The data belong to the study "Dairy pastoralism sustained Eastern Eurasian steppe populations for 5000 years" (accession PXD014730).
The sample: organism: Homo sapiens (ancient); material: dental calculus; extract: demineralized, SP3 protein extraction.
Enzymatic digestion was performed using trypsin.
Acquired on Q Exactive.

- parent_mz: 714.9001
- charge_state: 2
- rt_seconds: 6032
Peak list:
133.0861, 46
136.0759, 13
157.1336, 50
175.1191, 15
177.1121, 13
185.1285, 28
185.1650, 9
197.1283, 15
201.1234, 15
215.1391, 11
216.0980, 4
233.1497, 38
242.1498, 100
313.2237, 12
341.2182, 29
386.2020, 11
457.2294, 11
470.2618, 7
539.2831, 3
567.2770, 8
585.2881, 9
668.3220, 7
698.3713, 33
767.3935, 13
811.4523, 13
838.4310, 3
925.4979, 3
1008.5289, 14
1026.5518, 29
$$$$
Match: GALVEDIINTVAIT
Confidence: 99%
PTMs: none; Monoisotopic mass: 1427.7872 Da; Precursor mass error: -1.1 ppm; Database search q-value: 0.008; Peptide ends: one end was not made by the enzyme
Fragment assignments:
233.1497  y2
242.1498  b3
341.2182  b4
470.2618  b5
585.2881  b6
698.3713  b7
811.4523  b8
925.4979  b9
1026.5518  b10
215.1391  y2-H2O
567.2770  b6-H2O
1008.5289  b10-H2O
313.2237  a4
157.1336  int(AL-CO)
185.1285  int(AL)
201.1234  int(TV)
216.0980  int(NT)
386.2020  int(NTVA)
457.2294  int(LVED)